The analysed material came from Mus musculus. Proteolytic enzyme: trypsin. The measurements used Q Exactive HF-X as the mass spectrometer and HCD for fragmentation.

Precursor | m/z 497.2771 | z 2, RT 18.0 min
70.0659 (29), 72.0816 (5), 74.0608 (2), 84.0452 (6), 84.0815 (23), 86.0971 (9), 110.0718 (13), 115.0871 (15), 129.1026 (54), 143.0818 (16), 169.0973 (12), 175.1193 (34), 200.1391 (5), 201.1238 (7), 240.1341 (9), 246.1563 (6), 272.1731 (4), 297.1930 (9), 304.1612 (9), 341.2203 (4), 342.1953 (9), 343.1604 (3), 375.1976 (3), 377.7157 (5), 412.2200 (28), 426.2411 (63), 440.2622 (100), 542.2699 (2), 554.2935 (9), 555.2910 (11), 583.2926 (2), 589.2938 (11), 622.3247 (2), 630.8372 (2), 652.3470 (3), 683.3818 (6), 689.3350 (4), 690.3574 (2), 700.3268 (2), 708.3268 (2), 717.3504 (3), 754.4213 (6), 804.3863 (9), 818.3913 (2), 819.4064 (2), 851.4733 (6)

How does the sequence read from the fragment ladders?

Since the precursor at m/z 497.2771 has charge 2+, its neutral mass is 992.540 Da.

y series | from C-terminus | start H2O + H+ (19.018):
y1 175.1193: +156.1015 = R
y2 246.1563: +71.0370 = A
y4 440.2622: +194.1059 = possibly P + P
y5 555.2910: +115.0288 = D
y6 683.3818: +128.0908 = K
y7 754.4213: +71.0395 = A
y8 851.4733: +97.0520 = P
From the last y ion to the intact peptide (MH+): 142.07 = possibly A + A

b series, reading in from the N-terminus, initial value a proton (1.007):
b2 143.0818: +142.0745 = possibly A + A
b3 240.1341: +97.0523 = P
b? 554.2935: +314.1594 = perhaps K + W (order unknown)

These singly charged ions give only part of the sequence: [142.0745]PAKD[194.1059]AR.

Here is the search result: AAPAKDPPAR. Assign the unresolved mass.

AA accounts for the 142.0745 gap (calc. 142.074).
PP accounts for the 194.1059 gap (calc. 194.106).
Total: 992.540 Da calculated, 992.540 Da from the precursor.

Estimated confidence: 0.99
Ions assigned: 175.1193 (y1+), 246.1563 (y2+), 440.2622 (y4+), 555.2910 (y5+), 683.3818 (y6+), 342.1953 (y6++), 754.4213 (y7+), 377.7157 (y7++), 851.4733 (y8+), 426.2411 (y8++), 143.0818 (b2+), 240.1341 (b3+), 554.2935 (b6+), 115.0871 (a2+), 169.0973 (internal AP), 200.1391 (internal AK), 297.1930 (internal PAK), 412.2200 (internal PAKD), 70.0659 (imm P), 84.0815 (imm K-NH3)